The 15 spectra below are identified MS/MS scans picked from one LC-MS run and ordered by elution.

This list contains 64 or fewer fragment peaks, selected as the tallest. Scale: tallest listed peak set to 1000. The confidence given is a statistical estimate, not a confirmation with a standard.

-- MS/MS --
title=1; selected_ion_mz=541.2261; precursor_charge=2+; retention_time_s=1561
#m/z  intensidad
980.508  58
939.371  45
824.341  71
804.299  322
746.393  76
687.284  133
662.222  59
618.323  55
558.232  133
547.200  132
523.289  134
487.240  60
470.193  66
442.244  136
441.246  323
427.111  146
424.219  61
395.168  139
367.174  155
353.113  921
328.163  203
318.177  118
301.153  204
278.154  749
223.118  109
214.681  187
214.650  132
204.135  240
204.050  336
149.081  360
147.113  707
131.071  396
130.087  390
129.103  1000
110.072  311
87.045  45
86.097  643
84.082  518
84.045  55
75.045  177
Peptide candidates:
1. AADHYMDMK | 0.99
Precursor mass error: +0.7 ppm
Backbone bonds with an ion: 6 of 8
Neutral mass: 1080.438 Da
Identified fragments:
  84.082 immonium K-NH3
  110.072 immonium H
  129.103 y1-H2O
  130.087 y1-NH3
  147.113 y1
  278.154 y2
  367.174 a4
  395.168 b4
  470.193 y7++
  547.200 internal DHYM
  558.232 b5
  687.284 y5
  804.299 b7
  824.341 y6
  939.371 y7

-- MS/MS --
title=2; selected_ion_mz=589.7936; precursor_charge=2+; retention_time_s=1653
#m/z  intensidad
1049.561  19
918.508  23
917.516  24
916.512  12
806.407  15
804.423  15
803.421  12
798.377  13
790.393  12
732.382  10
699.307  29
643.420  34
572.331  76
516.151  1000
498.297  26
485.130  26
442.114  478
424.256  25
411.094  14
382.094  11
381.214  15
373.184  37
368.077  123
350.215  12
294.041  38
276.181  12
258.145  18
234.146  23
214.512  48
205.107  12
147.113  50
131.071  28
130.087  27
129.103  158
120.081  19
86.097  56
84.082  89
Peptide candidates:
1. RTDPNDVFSK | 0.90
Precursor mass error: -0.1 ppm
Backbone bonds with an ion: 5 of 9
Neutral mass: 1177.573 Da
Identified fragments:
  84.082 immonium K-NH3
  120.081 immonium F
  129.103 y1-H2O
  130.087 y1-NH3
  147.113 y1
  234.146 y2
  373.184 b3
  381.214 y3
  699.307 b6
  798.377 b7
  806.407 y7

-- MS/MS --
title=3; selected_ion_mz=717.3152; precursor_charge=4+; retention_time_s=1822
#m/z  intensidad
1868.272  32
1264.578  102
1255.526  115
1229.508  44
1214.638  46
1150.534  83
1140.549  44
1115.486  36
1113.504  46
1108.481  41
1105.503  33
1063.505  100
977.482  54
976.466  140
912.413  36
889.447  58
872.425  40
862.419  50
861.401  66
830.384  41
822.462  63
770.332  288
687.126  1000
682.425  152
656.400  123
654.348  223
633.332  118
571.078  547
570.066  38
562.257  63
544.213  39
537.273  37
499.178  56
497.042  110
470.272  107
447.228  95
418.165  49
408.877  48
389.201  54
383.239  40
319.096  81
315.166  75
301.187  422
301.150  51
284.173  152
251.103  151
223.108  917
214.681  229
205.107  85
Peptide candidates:
1. SYQGSQDYDDKESVNSSSQQYSVHK | 0.90
Precursor mass error: -0.3 ppm
Backbone bonds with an ion: 11 of 24
Neutral mass: 2865.232 Da
Identified fragments:
  223.108 a2
  251.103 b2
  284.173 y2
  301.150 internal SVN
  383.239 y3
  418.165 b4-H2O
  470.272 y4
  633.332 y5
  872.425 y7-NH3
  889.447 y7
  976.466 y8
  1063.505 y9
  1108.481 y19++
  1150.534 y10
  1264.578 y11

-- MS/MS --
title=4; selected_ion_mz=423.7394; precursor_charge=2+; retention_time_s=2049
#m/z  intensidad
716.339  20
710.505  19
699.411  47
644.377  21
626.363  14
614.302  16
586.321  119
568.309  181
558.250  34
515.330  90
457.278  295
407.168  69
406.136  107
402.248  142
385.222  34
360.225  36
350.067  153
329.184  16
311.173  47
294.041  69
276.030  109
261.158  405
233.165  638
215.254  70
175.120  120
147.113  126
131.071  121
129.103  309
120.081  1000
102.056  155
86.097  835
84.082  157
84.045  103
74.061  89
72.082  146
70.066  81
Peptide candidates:
1. FLEPVNK | 0.99
Precursor mass error: -0.5 ppm
Backbone bonds with an ion: 6 of 6
Neutral mass: 845.464 Da
Identified fragments:
  70.066 immonium P
  72.082 immonium V
  84.045 immonium E-H2O
  84.082 immonium K-NH3
  86.097 immonium L/I
  102.056 immonium E
  120.081 immonium F
  129.103 y1-H2O
  147.113 y1
  233.165 a2
  261.158 b2
  311.173 internal PVN
  360.225 y3
  457.278 y4
  568.309 b5-H2O
  586.321 b5
  699.411 y6

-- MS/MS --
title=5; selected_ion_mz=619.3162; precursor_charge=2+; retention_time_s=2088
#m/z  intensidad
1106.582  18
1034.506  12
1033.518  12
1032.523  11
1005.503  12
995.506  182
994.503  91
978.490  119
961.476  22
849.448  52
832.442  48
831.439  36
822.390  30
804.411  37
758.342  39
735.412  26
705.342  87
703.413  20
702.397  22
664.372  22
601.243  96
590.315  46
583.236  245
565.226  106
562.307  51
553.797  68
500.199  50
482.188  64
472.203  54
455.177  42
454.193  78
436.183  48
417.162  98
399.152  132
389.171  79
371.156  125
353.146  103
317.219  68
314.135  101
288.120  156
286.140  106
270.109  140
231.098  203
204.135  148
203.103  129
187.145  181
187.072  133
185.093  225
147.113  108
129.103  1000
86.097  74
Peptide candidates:
1. MKENAEAFLGK | 0.90
Precursor mass error: +0.5 ppm
Backbone bonds with an ion: 8 of 10
Neutral mass: 1236.618 Da
Identified fragments:
  86.097 immonium L/I
  129.103 y1-H2O
  147.113 y1
  204.135 y2
  317.219 y3
  553.797 y10++
  664.372 y6
  735.412 y7
  831.439 y8-H2O
  849.448 y8
  978.490 y9
  1034.506 b9
  1106.582 y10

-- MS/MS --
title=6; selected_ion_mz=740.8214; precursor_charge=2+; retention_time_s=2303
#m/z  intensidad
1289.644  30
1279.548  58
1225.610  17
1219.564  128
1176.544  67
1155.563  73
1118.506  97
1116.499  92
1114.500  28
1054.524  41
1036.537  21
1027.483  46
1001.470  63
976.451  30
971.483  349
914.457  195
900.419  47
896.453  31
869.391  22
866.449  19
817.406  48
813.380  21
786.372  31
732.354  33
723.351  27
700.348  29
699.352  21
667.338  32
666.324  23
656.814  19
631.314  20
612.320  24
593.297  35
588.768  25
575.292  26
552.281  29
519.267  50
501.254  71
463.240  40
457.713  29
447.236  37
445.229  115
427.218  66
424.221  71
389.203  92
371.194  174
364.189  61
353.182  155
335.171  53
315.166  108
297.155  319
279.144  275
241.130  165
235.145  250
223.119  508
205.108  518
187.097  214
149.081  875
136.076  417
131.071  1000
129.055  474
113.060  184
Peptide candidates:
1. NSYDTNSFQYNK | 0.90
Precursor mass error: +1.1 ppm
Backbone bonds with an ion: 8 of 11
Neutral mass: 1479.628 Da
Identified fragments:
  136.076 immonium Y
  424.221 y3
  552.281 y4
  699.352 y5
  786.372 y6
  900.419 y7
  1001.470 y8
  1116.499 y9
  1279.548 y10

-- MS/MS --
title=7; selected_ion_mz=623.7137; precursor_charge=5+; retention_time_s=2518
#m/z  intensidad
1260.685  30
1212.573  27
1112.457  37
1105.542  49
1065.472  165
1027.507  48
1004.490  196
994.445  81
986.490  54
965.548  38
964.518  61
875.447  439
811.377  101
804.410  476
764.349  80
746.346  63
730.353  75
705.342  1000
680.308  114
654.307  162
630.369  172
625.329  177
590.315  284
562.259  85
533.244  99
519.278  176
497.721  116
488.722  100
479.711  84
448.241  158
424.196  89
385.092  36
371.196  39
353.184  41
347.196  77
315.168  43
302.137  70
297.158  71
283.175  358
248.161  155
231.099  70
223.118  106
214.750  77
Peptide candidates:
1. KVIMSAPPKDDTPIYVM[Oxidation]GINHHQYDTK | 0.90
Precursor mass error: +0.2 ppm
Backbone bonds with an ion: 6 of 26
Neutral mass: 3113.532 Da
Identified fragments:
  248.161 y2
  630.369 b6
  654.307 y5
  680.308 y11++
  811.377 y13++
  1212.573 y10

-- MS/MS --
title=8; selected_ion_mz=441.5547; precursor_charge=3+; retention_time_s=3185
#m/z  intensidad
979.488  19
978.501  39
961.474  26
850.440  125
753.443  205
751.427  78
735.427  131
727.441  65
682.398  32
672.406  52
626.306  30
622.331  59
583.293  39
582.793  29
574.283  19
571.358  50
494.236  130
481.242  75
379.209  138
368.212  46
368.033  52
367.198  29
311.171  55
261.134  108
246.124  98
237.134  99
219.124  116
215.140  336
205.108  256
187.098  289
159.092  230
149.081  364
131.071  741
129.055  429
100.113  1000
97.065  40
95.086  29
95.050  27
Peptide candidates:
1. ASWQDLKDFGR | 0.99
Precursor mass error: +0.6 ppm
Backbone bonds with an ion: 8 of 10
Neutral mass: 1321.642 Da
Identified fragments:
  159.092 immonium W
  368.212 y6++
  379.209 y3
  481.242 y8-NH3++
  494.236 y4
  574.283 y9-NH3++
  582.793 y9++
  583.293 y9++ isotope
  622.331 y5
  626.306 y10++
  850.440 y7
  961.474 y8-NH3
  978.501 y8

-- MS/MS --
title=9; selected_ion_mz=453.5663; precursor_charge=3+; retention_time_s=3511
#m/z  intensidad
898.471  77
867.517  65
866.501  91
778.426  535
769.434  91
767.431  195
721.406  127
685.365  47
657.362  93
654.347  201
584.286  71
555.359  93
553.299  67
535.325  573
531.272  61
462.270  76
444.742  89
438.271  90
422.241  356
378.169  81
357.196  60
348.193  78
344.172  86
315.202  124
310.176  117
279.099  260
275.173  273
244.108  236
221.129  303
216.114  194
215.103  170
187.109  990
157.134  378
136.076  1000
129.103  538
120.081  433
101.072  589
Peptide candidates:
1. DVYDVLTDYKK | 0.99
Precursor mass error: +0.4 ppm
Backbone bonds with an ion: 7 of 10
Neutral mass: 1357.677 Da
Identified fragments:
  129.103 y1-H2O
  136.076 immonium Y
  187.109 a2
  215.103 b2
  378.169 b3
  438.271 y3
  553.299 y4
  654.347 y5
  767.431 y6
  866.501 y7

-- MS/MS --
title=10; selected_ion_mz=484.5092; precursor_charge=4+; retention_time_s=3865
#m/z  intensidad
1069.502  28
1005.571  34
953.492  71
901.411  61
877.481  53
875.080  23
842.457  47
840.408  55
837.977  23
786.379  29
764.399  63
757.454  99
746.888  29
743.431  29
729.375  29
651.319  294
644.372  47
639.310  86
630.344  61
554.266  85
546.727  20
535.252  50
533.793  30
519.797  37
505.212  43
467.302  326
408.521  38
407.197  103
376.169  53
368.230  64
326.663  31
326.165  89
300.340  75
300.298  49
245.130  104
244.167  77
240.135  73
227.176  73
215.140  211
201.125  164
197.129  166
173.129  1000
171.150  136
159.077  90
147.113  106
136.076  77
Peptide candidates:
1. SIEIDDEKKLLPFMEK | 0.99
Precursor mass error: +0.3 ppm
Backbone bonds with an ion: 9 of 15
Neutral mass: 1934.008 Da
Identified fragments:
  147.113 y1
  173.129 a2
  201.125 b2
  227.176 internal LL
  245.130 internal PF
  326.165 y5++
  376.169 internal PFM
  407.197 y3
  505.212 internal PFME
  554.266 y4
  651.319 y5
  746.888 y12++
  764.399 y6
  877.481 y7
  1005.571 y8

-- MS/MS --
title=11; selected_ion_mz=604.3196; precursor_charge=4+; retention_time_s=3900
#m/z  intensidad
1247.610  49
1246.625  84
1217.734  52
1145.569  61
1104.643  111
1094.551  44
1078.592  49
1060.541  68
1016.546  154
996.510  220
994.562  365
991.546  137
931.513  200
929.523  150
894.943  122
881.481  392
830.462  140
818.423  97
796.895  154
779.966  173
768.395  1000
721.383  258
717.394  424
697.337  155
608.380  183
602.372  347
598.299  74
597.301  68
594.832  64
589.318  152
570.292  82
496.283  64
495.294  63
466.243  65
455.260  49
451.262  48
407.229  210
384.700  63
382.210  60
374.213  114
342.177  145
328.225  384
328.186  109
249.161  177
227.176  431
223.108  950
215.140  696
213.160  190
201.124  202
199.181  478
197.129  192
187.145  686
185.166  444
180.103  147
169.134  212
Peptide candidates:
1. ILLQGTPVAQM[Oxidation]TEDAIDGERLK | 0.99
Precursor mass error: -1.2 ppm
Backbone bonds with an ion: 11 of 21
Neutral mass: 2413.249 Da
Identified fragments:
  199.181 a2
  227.176 b2
  407.229 y7-NH3++
  451.262 y8++
  602.372 y5
  608.380 b6-H2O
  697.337 y12++
  717.394 y6
  796.895 y14++
  830.462 y7
  894.943 y16++
  1016.546 y9
  1094.551 y20++
  1104.643 b11-CH4SO
  1145.569 y10
  1246.625 y11

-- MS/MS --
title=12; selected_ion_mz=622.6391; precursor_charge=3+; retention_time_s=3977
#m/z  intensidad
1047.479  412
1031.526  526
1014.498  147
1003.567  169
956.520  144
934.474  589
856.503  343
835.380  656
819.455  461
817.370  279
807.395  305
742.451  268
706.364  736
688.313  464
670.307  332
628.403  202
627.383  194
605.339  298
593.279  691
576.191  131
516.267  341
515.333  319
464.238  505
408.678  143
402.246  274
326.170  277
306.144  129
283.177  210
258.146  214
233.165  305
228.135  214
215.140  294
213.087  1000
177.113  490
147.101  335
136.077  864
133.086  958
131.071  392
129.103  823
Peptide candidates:
1. KIDDESFPDLLESTEK | 0.90
Precursor mass error: +0.7 ppm
Backbone bonds with an ion: 7 of 15
Neutral mass: 1864.895 Da
Identified fragments:
  129.103 y1-H2O
  213.087 internal PD
  258.146 y2-H2O
  326.170 internal PDL
  464.238 y4
  516.267 y9++
  593.279 y5
  670.307 b6-H2O
  688.313 b6
  706.364 y6
  807.395 a7
  817.370 b7-H2O
  819.455 y7
  835.380 b7
  934.474 y8
  1014.498 y9-NH3
  1031.526 y9
  1047.479 b9

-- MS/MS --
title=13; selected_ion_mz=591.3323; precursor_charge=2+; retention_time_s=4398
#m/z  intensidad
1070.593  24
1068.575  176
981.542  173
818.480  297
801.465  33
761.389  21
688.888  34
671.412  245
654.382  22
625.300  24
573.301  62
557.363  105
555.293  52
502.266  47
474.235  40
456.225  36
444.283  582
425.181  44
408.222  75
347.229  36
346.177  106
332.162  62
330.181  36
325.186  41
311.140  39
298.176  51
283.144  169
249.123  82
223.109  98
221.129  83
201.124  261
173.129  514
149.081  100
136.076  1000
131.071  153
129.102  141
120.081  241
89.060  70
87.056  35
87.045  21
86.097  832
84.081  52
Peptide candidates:
1. LSYFNLPSLK | 0.99
Precursor mass error: +0.7 ppm
Backbone bonds with an ion: 7 of 9
Neutral mass: 1180.650 Da
Identified fragments:
  84.081 immonium K-NH3
  86.097 immonium L/I
  87.056 immonium N
  120.081 immonium F
  129.102 y1-H2O
  136.076 immonium Y
  173.129 a2
  201.124 b2
  283.144 internal YF-CO
  298.176 internal LPS
  311.140 internal YF
  325.186 internal NLP
  346.177 b3-H2O
  347.229 y3
  425.181 internal YFN
  444.283 y4
  557.363 y5
  625.300 b5
  654.382 y6-NH3
  671.412 y6
  818.480 y7
  981.542 y8
  1068.575 y9

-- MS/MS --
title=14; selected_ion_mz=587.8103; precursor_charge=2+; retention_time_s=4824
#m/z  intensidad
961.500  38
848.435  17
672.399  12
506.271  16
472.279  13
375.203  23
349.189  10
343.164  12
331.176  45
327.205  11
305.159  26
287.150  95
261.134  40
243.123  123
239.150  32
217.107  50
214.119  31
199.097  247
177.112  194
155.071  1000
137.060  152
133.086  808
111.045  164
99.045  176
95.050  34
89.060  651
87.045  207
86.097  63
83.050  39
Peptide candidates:
1. NVLDNILDMK | 0.90
Precursor mass error: -0.3 ppm
Backbone bonds with an ion: 3 of 9
Neutral mass: 1173.606 Da
Identified fragments:
  86.097 immonium L/I
  214.119 b2
  327.205 b3
  506.271 y4
  848.435 y7
  961.500 y8

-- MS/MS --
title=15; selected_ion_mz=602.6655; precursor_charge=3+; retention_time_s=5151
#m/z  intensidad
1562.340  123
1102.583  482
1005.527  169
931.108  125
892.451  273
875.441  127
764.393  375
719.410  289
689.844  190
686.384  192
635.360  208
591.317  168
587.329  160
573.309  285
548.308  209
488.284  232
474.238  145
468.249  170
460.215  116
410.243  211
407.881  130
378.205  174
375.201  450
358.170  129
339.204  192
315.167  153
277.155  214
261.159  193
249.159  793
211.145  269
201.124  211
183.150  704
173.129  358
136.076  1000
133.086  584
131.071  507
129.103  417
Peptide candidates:
1. YITVGGIPLQEFINNK | 0.99
Precursor mass error: +1.3 ppm
Backbone bonds with an ion: 12 of 15
Neutral mass: 1804.975 Da
Identified fragments:
  129.103 y1-H2O
  136.076 immonium Y
  173.129 internal TV-CO
  183.150 internal IP-CO
  201.124 internal TV
  211.145 internal IP
  249.159 a2
  261.159 y2
  277.155 b2
  315.167 internal TVGG
  339.204 internal PLQ
  358.170 y3-NH3
  375.201 y3
  378.205 b3
  468.249 internal PLQE
  488.284 y4
  548.308 y15+++
  573.309 b6-H2O
  591.317 b6
  635.360 y5
  686.384 b7-H2O
  764.393 y6
  875.441 y7-NH3
  892.451 y7
  1005.527 y8
  1102.583 y9

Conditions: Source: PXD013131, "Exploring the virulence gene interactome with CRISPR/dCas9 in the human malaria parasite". Sample: Plasmodium falciparum 3D7. Conditions of this sample: strain: 3D7. Cleaved with trypsin. Note that the data were acquired on Q Exactive HF-X with HCD fragmentation.